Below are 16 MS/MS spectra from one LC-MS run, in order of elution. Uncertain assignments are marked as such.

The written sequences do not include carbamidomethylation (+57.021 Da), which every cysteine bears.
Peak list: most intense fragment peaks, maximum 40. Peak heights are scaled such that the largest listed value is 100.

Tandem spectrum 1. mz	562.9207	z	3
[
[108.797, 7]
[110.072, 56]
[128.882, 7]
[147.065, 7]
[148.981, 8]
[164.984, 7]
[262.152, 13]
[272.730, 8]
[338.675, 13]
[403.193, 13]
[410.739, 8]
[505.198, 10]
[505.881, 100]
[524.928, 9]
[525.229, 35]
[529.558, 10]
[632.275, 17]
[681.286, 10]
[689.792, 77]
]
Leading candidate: VAHDVDEDEERESR as its M+1 isotope
How sure: 0.90
Other candidates: n/a
Calculated mass: 1684.7289 Da; Residues whose order the peaks leave open: V5-D6, E7-D8, E10-E12, S13-R14
Matched peaks:
262.15	y2
338.68	y5²⁺
403.19	y6²⁺
525.23	y8²⁺
632.28	y10²⁺
689.79	y11²⁺
505.88	y12³⁺
529.56	y13³⁺
681.29	y11-NH3²⁺
110.07	imm H

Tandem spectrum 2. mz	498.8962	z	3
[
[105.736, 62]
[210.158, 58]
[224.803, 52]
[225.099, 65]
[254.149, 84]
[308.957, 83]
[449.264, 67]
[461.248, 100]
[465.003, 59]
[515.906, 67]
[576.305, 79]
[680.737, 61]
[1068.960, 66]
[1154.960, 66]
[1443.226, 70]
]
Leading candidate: SHYNSQNSLNSDK as its M+1 isotope
How sure: 0.55
Other candidates: n/a
Matched peaks:
576.31	y5
225.10	b2

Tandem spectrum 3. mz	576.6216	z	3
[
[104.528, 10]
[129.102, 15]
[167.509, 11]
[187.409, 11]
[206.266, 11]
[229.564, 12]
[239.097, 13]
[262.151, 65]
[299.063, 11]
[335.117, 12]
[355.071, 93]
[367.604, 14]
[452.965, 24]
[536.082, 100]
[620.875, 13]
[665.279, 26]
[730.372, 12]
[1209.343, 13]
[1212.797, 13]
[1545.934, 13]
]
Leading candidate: KTASTASTTTINSSN[Deamidated]SR
How sure: 0.60
Other candidates: n/a
Matched peaks:
262.15	y2
665.28	y6
730.37	b8-H2O

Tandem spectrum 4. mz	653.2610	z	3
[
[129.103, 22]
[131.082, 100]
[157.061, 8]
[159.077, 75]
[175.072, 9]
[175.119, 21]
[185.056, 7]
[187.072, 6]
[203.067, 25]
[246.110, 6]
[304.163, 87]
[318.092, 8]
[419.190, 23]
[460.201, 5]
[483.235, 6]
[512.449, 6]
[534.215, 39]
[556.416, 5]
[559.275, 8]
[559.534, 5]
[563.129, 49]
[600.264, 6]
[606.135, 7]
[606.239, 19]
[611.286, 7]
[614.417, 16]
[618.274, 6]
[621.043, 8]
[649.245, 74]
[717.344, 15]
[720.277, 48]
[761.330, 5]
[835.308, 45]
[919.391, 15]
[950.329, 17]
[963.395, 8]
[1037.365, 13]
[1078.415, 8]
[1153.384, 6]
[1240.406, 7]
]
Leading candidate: SASEKDVSDSDDADDDER as its M+2 isotope
How sure: 0.99
Other candidates: n/a
Calculated mass: 1954.7512 Da; Residues whose order the peaks leave open: S1-A2, E4-D6, S8-D9
Matched peaks:
175.12	y1
304.16	y2
419.19	y3
534.22	y4
649.25	y5
720.28	y6
835.31	y7
950.33	y8
1037.37	y9
159.08	b2
246.11	b3
618.27	b6
717.34	b7
919.39	b9
460.20	b9²⁺
600.26	b6-H2O
131.08	a2
175.07	SD-CO internal
185.06	SD-H2O internal
187.07	DA internal
203.07	SD internal
318.09	DSD internal

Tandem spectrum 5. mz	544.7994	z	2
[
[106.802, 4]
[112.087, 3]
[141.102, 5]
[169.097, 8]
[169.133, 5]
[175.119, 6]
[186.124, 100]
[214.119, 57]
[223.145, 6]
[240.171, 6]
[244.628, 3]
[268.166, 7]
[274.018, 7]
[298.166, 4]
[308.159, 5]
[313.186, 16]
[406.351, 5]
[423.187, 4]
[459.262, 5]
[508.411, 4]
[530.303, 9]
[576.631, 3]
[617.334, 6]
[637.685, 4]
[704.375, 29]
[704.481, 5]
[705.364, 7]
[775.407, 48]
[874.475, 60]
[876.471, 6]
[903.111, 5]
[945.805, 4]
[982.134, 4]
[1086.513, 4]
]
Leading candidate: NVVASSAGLNR as its M+1 isotope
How sure: 0.99
Other candidates: n/a
Calculated mass: 1086.5782 Da; Residues whose order the peaks leave open: N1-V2, G8-N10
Matched peaks:
175.12	y1
459.26	y4
530.30	y5
617.33	y6
704.38	y7
775.41	y8
874.48	y9
214.12	b2
313.19	b3
186.12	a2
112.09	imm R-NH3

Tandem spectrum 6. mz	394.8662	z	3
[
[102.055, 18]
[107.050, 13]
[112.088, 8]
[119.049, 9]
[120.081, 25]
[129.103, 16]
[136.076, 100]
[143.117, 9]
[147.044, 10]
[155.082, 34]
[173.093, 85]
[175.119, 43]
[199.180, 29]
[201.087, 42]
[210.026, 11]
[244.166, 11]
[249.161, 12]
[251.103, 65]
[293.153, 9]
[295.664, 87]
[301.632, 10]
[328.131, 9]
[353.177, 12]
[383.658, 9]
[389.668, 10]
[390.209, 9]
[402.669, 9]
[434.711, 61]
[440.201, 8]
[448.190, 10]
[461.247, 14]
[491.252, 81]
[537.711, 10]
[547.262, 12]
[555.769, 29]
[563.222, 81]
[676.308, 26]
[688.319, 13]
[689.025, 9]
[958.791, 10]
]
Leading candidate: AELYDCVRR as its M+1 isotope
How sure: 0.99
Other candidates: n/a
Calculated mass: 1180.5659 Da; Residues whose order the peaks leave open: C6-R8
Matched peaks:
175.12	y1
295.66	y4²⁺
353.18	y5²⁺
434.71	y6²⁺
491.25	y7²⁺
555.77	y8²⁺
201.09	b2
688.32	y5-NH3
547.26	y8-NH3²⁺
173.09	a2
102.06	imm E
112.09	imm R-NH3
136.08	imm Y

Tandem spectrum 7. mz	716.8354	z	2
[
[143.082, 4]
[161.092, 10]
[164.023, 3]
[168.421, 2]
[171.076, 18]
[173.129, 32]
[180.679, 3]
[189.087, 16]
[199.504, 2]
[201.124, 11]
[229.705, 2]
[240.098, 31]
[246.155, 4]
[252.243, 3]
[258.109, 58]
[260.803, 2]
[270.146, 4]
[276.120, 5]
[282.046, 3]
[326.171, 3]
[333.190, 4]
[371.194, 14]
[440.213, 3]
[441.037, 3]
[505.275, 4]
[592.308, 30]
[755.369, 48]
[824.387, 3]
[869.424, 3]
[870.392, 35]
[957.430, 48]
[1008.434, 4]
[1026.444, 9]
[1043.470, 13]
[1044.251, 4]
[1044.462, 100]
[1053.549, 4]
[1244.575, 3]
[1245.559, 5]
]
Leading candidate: STSISSN[Deamidated]YSTASAR
How sure: 0.99
Other candidates: n/a
Calculated mass: 1431.6478 Da; Residues whose order the peaks leave open: S1-T2, T10-A11, A13-R14
Matched peaks:
246.16	y2
333.19	y3
505.28	y5
592.31	y6
755.37	y7
870.39	y8
957.43	y9
1044.46	y10
1244.58	y12
189.09	b2
276.12	b3
1026.44	y10-H2O
171.08	b2-H2O
258.11	b3-H2O
371.19	b4-H2O
161.09	a2
173.13	SI-CO internal
201.12	SI internal

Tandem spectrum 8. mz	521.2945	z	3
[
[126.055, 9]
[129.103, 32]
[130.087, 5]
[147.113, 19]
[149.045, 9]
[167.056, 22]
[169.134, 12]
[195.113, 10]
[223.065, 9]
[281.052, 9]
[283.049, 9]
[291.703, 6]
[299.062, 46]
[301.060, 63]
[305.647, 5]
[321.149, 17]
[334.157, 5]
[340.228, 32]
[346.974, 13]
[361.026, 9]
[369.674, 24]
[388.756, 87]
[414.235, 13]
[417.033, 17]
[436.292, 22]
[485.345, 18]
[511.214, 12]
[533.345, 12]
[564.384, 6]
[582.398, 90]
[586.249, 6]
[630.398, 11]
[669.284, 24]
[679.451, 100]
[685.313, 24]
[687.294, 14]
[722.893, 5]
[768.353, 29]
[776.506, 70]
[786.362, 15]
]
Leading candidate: VPN[Deamidated]GSATGTPPPPLKK
How sure: 0.75
Other candidates: n/a
Matched peaks:
147.11	y1
485.35	y4
582.40	y5
291.70	y5²⁺
679.45	y6
340.23	y6²⁺
776.51	y7
388.76	y7²⁺
685.31	b8
786.36	b9
129.10	y1-H2O
130.09	y1-NH3
722.89	y15-H2O²⁺
768.35	b9-H2O
169.13	a2
195.11	PP internal
436.29	PPLK internal
533.35	PPPLK internal
630.40	PPPPLK internal

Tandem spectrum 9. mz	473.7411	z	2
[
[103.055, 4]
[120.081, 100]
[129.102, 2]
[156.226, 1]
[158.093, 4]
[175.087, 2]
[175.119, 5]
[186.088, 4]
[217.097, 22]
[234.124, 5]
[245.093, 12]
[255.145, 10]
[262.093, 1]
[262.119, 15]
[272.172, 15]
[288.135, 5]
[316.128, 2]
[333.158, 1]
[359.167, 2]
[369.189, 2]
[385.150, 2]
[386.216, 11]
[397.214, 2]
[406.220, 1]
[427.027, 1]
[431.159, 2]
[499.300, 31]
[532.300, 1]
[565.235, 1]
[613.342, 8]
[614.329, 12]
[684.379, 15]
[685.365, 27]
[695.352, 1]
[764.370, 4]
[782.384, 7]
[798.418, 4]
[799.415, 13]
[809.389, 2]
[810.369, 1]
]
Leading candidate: FNAN[Deamidated]LNPR
How sure: 0.99
Other candidates: n/a
Calculated mass: 945.4668 Da; Residues whose order the peaks leave open: none
Matched peaks:
175.12	y1
272.17	y2
386.22	y3
499.30	y4
614.33	y5
685.37	y6
799.42	y7
262.12	b2
333.16	b3
158.09	y1-NH3
255.15	y2-NH3
369.19	y3-NH3
782.38	y7-NH3
245.09	b2-NH3
316.13	b3-NH3
431.16	b4-NH3
234.12	a2
186.09	NA internal
120.08	imm F

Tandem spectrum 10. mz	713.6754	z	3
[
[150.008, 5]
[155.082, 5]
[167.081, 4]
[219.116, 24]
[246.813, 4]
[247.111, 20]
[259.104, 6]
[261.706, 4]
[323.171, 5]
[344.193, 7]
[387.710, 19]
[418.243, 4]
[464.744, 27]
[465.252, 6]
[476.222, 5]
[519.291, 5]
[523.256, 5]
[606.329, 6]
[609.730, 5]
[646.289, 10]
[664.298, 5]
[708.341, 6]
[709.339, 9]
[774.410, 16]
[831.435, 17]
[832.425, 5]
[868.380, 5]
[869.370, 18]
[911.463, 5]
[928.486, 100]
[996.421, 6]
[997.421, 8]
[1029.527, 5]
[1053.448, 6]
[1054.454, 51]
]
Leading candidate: M[Oxidation]VSAASTPSSSSTPGPASTSVGR as its M+1 isotope
How sure: 0.90
Other candidates: n/a
Calculated mass: 2136.9957 Da; Residues whose order the peaks leave open: M1-V2, S3-A5, S6-T7, P8-S12, P16-A17, S20-R23
Matched peaks:
418.24	y4
519.29	y5
606.33	y6
774.41	y8
387.71	y8²⁺
831.44	y9
928.49	y10
464.74	y10²⁺
1029.53	y11
247.11	b2
476.22	b5
664.30	b7
911.46	y10-NH3
646.29	b7-H2O
219.12	a2
155.08	PG internal
323.17	PGPA internal

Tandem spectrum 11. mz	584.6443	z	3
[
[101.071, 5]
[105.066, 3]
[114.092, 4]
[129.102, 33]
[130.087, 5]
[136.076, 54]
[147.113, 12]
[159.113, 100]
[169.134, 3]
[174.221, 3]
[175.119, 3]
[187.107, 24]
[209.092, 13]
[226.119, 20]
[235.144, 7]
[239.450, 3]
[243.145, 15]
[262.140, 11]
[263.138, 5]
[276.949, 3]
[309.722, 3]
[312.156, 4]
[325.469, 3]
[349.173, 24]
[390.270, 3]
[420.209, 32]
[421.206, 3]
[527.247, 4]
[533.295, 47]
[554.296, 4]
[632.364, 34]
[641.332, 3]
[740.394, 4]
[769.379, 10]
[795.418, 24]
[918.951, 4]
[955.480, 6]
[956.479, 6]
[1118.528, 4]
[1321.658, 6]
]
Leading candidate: SVNKPVDSQYVLASDK as its M+2 isotope
How sure: 0.99
Other candidates: n/a
Calculated mass: 1748.8945 Da; Residues whose order the peaks leave open: S1-V2, N3-K4, P5-D7, S8-Q9
Matched peaks:
147.11	y1
262.14	y2
349.17	y3
420.21	y4
533.30	y5
632.36	y6
795.42	y7
1321.66	y12
187.11	b2
740.39	b7
955.48	b9
1118.53	b10
129.10	y1-H2O
130.09	y1-NH3
159.11	a2
235.14	YV-CO internal
243.15	NK internal
263.14	YV internal
312.16	PVD internal
527.25	PVDSQ internal
101.07	imm Q
136.08	imm Y
956.48	b9 13C

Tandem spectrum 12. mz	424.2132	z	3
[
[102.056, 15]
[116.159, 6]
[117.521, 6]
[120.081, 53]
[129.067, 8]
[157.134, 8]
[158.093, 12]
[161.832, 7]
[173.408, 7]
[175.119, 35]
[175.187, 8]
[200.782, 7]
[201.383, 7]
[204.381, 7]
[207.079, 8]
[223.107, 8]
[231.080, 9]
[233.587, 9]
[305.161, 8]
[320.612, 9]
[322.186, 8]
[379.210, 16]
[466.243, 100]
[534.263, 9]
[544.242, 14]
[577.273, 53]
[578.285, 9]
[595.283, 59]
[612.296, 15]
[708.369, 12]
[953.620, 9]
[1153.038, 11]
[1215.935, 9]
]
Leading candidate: IEM[Oxidation]TAIESGFR as its M+1 isotope
How sure: 0.99
Other candidates: n/a
Calculated mass: 1268.6071 Da; Residues whose order the peaks leave open: I1-A5
Matched peaks:
175.12	y1
322.19	y2
379.21	y3
466.24	y4
595.28	y5
708.37	y6
158.09	y1-NH3
305.16	y2-NH3
577.27	y5-H2O
544.24	b5-H2O
102.06	imm E
120.08	imm F

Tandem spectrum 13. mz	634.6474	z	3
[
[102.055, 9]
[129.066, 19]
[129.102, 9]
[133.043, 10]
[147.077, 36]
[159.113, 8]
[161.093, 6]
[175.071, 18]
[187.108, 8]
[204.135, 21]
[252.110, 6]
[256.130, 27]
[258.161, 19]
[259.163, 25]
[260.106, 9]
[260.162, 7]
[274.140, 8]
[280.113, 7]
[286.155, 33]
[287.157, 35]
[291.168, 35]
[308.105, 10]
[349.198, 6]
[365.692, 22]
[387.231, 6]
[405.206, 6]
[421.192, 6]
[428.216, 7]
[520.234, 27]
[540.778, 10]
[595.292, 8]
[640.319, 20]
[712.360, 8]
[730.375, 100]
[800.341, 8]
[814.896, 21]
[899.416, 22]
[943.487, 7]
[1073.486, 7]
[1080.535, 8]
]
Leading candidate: SSVCFLQHNVPIN[Deamidated]NSGK
How sure: 0.80
Other candidates: SSVCFLQHNVPINN[Deamidated]SGK (0.15)
Matched peaks (top candidate):
204.14	y2
291.17	y3
405.21	y4
520.23	y5
730.38	y7
365.69	y7²⁺
943.49	y9
1080.54	y10
540.78	y10²⁺
814.90	y14²⁺
175.07	b2
274.14	b3
1073.49	b9
129.10	y1-H2O
187.11	y2-NH3
252.11	y5-NH3²⁺
712.36	y7-H2O
256.13	b3-H2O
147.08	a2
260.11	VC internal
280.11	CF-CO internal
308.11	CF internal
421.19	CFL internal
133.04	imm C(cam)

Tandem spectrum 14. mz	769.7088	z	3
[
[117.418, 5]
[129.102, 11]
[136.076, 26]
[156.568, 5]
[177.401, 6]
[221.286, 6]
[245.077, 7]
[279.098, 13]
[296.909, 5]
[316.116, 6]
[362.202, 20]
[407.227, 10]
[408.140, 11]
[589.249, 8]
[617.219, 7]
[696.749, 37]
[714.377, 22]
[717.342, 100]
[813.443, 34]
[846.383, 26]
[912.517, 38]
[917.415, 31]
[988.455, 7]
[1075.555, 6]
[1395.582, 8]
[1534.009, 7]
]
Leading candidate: KVSN[Deamidated]GLNVVYDEAAEPEESQK
How sure: 0.70
Other candidates: KVSNGLN[Deamidated]VVYDEAAEPEESQK (0.10)
Matched peaks (top candidate):
362.20	y3
717.34	y6
846.38	y7
917.42	y8
988.46	y9
1395.58	y12
714.38	b7
813.44	b8
407.23	b8²⁺
912.52	b9
129.10	y1-H2O
245.08	DE internal
279.10	YD internal
316.12	DEA internal
408.14	YDE internal
136.08	imm Y

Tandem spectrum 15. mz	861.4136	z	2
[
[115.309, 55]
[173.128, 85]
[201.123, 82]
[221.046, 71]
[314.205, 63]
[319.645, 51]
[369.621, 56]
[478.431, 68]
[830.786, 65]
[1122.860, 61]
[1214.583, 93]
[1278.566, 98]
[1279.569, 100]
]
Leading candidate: SLLEPTLNSSM[Oxidation]NNER as its M+1 isotope
How sure: 0.40
Other candidates: n/a
Matched peaks:
1278.57	y11
201.12	b2
314.21	b3
1214.58	y11-CH4SO
173.13	a2
1279.57	y11 13C

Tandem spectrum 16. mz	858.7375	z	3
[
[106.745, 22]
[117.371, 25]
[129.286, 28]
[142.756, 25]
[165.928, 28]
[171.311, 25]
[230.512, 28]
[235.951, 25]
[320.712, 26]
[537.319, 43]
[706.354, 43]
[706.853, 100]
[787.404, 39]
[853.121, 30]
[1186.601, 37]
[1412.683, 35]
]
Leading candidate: SELDDLWDTSPPSNQTSYPPAPR as its M+1 isotope
How sure: 0.55
Other candidates: n/a
Matched peaks:
537.32	y5
787.40	y7
706.35	y13²⁺
706.85	y13²⁺ 13C

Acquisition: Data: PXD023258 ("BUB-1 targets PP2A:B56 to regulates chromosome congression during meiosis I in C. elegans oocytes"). The sample was taken from Caenorhabditis elegans. GFP-nanobody immunoprecipitation of GFP::BUB-1 from embryo lysate; SDS-PAGE, in-gel DTT/IAA reduction-alkylation and trypsin digestion; Zr-IMAC phosphopeptide enrichment; nanoLC C18 on Q Exactive Plus, DDA top 15; Mascot search. Recorded for this sample: material: embryo extract; genotype: endogenous GFP-tagged BUB-1; treatment: GFP nanobody pull-down. Peptides were produced with trypsin as the protease. Tandem mass spectra were obtained on Q Exactive Plus.